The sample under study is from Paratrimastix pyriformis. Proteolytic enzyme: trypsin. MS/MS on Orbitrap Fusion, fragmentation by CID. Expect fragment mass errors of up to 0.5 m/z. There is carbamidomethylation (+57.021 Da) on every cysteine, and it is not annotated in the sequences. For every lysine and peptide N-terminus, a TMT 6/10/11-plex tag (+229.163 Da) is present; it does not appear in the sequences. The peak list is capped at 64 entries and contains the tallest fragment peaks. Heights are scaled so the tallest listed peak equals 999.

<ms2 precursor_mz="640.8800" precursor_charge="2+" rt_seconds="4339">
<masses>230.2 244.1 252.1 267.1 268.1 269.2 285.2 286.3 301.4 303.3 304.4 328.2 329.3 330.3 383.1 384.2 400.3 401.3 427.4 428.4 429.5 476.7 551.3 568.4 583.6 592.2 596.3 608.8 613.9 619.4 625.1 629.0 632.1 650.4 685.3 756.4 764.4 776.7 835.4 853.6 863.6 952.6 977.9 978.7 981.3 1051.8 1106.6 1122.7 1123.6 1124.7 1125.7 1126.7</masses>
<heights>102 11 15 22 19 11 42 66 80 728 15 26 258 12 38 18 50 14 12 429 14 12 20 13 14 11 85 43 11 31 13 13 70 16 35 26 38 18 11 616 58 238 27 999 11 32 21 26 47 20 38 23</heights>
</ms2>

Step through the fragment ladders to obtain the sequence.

The 2+ precursor at m/z 640.8800 corresponds to a neutral mass of 1279.745 Da.

y series, read from the C-terminus, starting from water plus a proton (19.018):
y2 303.3: +284.3 = possibly F + H, or H + M(+15.99), or Q + R
y? 685.3: +382.0 = a gap, not read here
y? 756.4: +71.1 = A
y? 853.6: +97.2 = P
y? 952.6: +99.0 = V
Gap from the last y ion to MH+: 328.2 = V with the terminal +229.16

From the N-terminus, the b series, with one proton (1.007) as its origin:
b1 329.3: +328.3 = V with the terminal +229.16
b2 428.4: +99.1 = V
b4 596.3: +167.9 = possibly A + P
b6 764.4: +168.1 = possibly A + P
b7 863.6: +99.2 = V
b8 978.7: +115.1 = D
b9 1106.6: +127.9 = Q
Whole peptide (MH+, less water) minus the last b ion: 156.1 = R

Reading, N- to C-terminus: VVPA{168.1}VDQR (unresolved stretches are given as masses).

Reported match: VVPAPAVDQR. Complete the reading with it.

PA accounts for the 168.1 gap (calc. 168.090).
The whole peptide comes to 1279.745 Da, against 1279.745 measured.

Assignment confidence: 99%
Assigned peaks:
  303.3 y2
  685.3 y6
  756.4 y7
  853.6 y8
  952.6 y9
  329.3 b1
  428.4 b2
  596.3 b4
  764.4 b6
  863.6 b7
  978.7 b8
  1106.6 b9
  285.2 y2-H2O
  286.3 y2-NH3
  301.4 a1
  632.1 precursor-H2O^2+
  429.5 b2 isotope